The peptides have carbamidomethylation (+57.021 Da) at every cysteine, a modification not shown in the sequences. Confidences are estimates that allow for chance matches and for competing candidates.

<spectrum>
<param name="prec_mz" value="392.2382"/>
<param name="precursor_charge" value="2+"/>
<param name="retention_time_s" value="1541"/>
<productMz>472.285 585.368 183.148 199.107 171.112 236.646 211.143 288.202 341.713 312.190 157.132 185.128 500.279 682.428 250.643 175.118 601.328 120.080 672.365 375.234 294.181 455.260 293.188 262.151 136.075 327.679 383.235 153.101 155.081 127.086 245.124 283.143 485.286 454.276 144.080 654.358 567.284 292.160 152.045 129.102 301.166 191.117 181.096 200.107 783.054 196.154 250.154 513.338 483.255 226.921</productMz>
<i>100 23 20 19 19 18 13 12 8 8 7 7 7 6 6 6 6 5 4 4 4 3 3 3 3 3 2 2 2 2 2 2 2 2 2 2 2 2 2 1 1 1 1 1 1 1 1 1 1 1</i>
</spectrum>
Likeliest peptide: TPLPISR
P(correct): 99%
Elemental formula: C35H62N10O10 | Calculated mass: 782.4650 Da | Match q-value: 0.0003 | Protein: Protein NDRG3 (ndrr-1, Q9U283) | Order not shown by the fragments: none
Annotated peaks: a2 (171.112), y1 (175.118), b2-H2O (181.096), int PL-CO (183.148), b2 (199.107), int PL (211.143), y4^2 (236.646), y2-NH3 (245.124), y2 (262.151), y5^2 (293.188), b3-H2O (294.181), b3 (312.190), y6^2 (341.713), y3 (375.234), p-H2O^2 (383.235), y4-H2O (454.276), y4-NH3 (455.260), y4 (472.285), y5 (585.368), y6 (682.428)

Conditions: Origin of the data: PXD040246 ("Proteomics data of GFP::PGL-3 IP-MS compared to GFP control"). Sample source (organism): Caenorhabditis elegans. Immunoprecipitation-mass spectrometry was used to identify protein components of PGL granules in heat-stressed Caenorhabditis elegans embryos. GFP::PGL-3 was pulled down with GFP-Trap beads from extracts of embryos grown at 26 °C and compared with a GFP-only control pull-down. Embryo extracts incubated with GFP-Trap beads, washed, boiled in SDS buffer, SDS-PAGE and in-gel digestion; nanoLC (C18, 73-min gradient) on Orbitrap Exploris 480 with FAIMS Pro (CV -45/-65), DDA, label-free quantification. Recorded for this sample: material: embryos; treatment: heat stress (26 °C); extract: GFP-Trap immunoprecipitation. Cleavage enzyme: trypsin. Fragmentation: HCD; instrument: Orbitrap Exploris 480.